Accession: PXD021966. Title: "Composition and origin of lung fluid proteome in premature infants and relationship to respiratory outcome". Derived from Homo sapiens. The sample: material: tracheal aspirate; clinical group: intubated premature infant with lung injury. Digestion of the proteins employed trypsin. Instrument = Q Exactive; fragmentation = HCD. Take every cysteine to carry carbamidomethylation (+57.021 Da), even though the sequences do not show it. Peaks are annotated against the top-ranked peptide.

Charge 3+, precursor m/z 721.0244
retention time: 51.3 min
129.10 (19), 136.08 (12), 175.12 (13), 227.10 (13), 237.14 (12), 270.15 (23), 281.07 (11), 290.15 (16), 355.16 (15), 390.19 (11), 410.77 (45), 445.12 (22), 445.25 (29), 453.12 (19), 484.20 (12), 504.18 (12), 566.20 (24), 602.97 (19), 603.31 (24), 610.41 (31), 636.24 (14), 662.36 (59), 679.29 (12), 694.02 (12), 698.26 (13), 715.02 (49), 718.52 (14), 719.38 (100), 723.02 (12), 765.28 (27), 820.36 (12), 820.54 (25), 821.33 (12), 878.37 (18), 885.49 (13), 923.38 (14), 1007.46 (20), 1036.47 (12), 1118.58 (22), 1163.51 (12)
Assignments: 175.12 y1 +R, 610.41 y5, 820.54 y7 +PL, 410.77 y7^2, 662.36 y12^2, 602.97 y16^3, 355.16 b3 +QPE, 821.33 b7-17, 715.02 precursor-18^3, 484.20 internal-EPEQ, 504.18 internal-PGM(ox)SD, 603.31 y16^3 isotope
Proposed peptide: QPEPEQEPGM(ox)SDPLPKPLR
Confidence in the match: fairly confident
PTMs: oxidation on M10 | Elemental formula: C93H149N25O32S | Theoretical neutral mass: 2160.0521 Da | Error: -0.3 ppm | Matched intensity: 37% | Bonds covered: 5 of 18 | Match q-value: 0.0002 | Species: Homo sapiens